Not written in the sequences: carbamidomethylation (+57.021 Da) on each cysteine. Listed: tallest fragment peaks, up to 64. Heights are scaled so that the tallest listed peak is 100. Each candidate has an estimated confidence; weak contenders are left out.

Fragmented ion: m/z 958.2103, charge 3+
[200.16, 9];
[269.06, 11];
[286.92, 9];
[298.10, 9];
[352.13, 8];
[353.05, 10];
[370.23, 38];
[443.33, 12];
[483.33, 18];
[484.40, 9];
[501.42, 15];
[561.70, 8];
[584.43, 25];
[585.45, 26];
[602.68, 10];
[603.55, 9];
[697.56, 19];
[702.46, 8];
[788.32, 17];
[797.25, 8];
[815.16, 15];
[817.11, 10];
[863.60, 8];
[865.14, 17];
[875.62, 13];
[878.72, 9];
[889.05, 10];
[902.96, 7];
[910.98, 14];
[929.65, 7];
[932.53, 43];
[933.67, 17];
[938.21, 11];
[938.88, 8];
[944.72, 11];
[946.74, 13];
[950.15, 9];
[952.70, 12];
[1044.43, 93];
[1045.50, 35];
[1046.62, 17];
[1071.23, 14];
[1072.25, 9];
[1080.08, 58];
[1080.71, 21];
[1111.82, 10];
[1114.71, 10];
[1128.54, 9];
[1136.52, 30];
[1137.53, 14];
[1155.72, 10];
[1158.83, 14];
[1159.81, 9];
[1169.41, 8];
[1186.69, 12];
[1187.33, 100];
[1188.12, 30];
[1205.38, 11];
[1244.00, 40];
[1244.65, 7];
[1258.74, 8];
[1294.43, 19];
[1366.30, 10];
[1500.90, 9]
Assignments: y8 = 788.32, y9 = 875.62, y10 = 932.53, y12 = 1158.83, y15 = 1500.90, y16++ = 815.16, y20++ = 1044.43, y21++ = 1080.08, y22++ = 1136.52, y23++ = 1186.69, y27+++ = 910.98, b2 = 200.16, b5 = 501.42, b12 = 1244.65, b4-H2O = 370.23, b5-H2O = 483.33, b6-H2O = 584.43, b7-H2O = 697.56, y10 iso1 = 933.67, y12 iso1 = 1159.81
Putative peptide: (carb)-VGSTLTIAPYVVKDKVIIGSSGAELGVR (confidence 0.85)
Modified residues: carbamylation on the N-terminus; Molecular formula: C128H218N34O40; Calculated monoisotopic mass: 2871.6070 Da; Precursor error: +0.7 ppm; Cleavages seen: 12 of 27; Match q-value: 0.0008; Neutral mass: 2871.609 Da

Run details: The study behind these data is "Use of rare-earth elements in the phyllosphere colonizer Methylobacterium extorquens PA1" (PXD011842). Sample origin: Methylorubrum extorquens PA1. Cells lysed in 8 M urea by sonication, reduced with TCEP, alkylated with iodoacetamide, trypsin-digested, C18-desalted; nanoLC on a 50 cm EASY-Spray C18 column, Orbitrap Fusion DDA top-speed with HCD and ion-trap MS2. Recorded for this sample: strain: PA1; material: bacterial cells. The proteins had been digested by trypsin. Precursors were fragmented using HCD; instrument: Orbitrap Fusion. Fragments were measured at unit resolution, so match them within 0.5 m/z.